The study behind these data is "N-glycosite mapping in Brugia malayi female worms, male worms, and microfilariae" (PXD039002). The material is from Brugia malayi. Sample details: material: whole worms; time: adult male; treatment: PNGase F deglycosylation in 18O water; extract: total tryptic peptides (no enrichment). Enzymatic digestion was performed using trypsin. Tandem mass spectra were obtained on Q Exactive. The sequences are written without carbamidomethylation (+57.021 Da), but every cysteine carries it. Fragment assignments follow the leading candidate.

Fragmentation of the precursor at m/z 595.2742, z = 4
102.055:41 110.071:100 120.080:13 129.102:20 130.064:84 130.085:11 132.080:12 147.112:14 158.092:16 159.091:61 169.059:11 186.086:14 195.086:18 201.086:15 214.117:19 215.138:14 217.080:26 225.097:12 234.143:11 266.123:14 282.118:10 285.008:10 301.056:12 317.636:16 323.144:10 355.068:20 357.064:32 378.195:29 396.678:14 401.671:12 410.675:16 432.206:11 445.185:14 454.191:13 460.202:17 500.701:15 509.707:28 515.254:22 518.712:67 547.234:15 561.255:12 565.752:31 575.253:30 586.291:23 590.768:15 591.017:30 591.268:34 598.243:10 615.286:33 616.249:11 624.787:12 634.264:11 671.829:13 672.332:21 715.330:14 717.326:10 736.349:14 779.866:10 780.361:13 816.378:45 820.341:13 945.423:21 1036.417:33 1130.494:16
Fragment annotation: y1 = 147.112; y2 = 234.143; y4 = 378.195; y5 = 515.254; y6 = 586.291; y7 = 715.330; y8 = 816.378; y9 = 945.423; y11 = 1130.494; y11²⁺ = 565.752; y12²⁺ = 615.286; y13²⁺ = 671.829; y14²⁺ = 736.349; y15²⁺ = 779.866; b3 = 266.123; b4 = 323.144; b5 = 460.202; b6 = 547.234; b7 = 634.264; b7²⁺ = 317.636; b8 = 820.341; b8²⁺ = 410.675; b9²⁺ = 454.191; b10 = 1036.417; b10²⁺ = 518.712; b11²⁺ = 575.253; b12²⁺ = 624.787; b14²⁺ = 717.326; y1-H2O = 129.102; y1-NH3 = 130.085; b7-H2O = 616.249; b8-H2O²⁺ = 401.671; b9-H2O²⁺ = 445.185; b10-H2O²⁺ = 509.707; a5 = 432.206; precursor-H2O⁴⁺ = 590.768; precursor-NH3⁴⁺ = 591.017; internal NA-CO = 158.092; internal NA = 186.086; internal GH = 195.086; internal AE = 201.086; internal VN = 214.117; internal SE = 217.080; internal HS = 225.097; internal GHS = 282.118; immonium E = 102.055; immonium H = 110.071; immonium W = 159.091; precursor-NH3⁴⁺ M+1 = 591.268; y15²⁺ M+1 = 780.361
Rank 1: AGHGHSSWSEIVNAETEAHSGSK, almost certain
Precursor mass error: -0.3 ppm; Matched intensity: 80%